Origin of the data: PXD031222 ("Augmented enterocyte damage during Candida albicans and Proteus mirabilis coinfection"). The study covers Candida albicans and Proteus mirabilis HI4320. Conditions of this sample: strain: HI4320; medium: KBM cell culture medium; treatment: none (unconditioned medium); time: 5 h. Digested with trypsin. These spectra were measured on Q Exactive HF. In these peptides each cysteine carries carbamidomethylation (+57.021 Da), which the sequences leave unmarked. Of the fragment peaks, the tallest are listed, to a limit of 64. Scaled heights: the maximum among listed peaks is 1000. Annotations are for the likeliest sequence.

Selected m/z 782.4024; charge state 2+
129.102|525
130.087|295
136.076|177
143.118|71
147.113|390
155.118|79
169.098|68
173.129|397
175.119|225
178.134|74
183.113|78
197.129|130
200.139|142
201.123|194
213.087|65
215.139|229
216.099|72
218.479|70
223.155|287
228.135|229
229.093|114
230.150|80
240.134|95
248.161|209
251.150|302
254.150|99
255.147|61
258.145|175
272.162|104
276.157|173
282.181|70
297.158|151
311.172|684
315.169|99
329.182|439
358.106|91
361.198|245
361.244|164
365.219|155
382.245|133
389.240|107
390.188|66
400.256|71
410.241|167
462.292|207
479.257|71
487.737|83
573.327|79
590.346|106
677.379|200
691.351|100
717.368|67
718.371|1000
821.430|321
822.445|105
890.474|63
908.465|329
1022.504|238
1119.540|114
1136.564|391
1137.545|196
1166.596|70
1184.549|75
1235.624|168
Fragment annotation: y1-H2O (129.102), y1-NH3 (130.087), y1 (147.113), TV-CO internal (173.129), TV-H2O internal (183.113), IT-H2O internal (197.129), a3 (200.139), TV internal (201.123), IT internal (215.139), SQ internal (216.099), b3 (228.135), NN internal (229.093), y2-H2O (230.150), y2 (248.161), GIT-H2O internal (254.150), GIT internal (272.162), TVN-H2O internal (297.158), b4-H2O (311.172), TVN internal (315.169), b4 (329.182), y3 (361.244), b5-H2O (410.241), y4 (462.292), y5-NH3 (573.327), y5 (590.346), y6 (677.379), y8 (821.430), y9 (908.465), y10 (1022.504), y11-NH3 (1119.540), y11 (1136.564), y12 (1235.624)
Top hit: GGITVNNSGSSQTLTK [99%]
Elemental formula: C63H110N20O26
Precursor error: +0.1 ppm
Intensity explained: 60%
Bond coverage: 12 of 15
Stretches of unproven order: G1-I3, G9-S10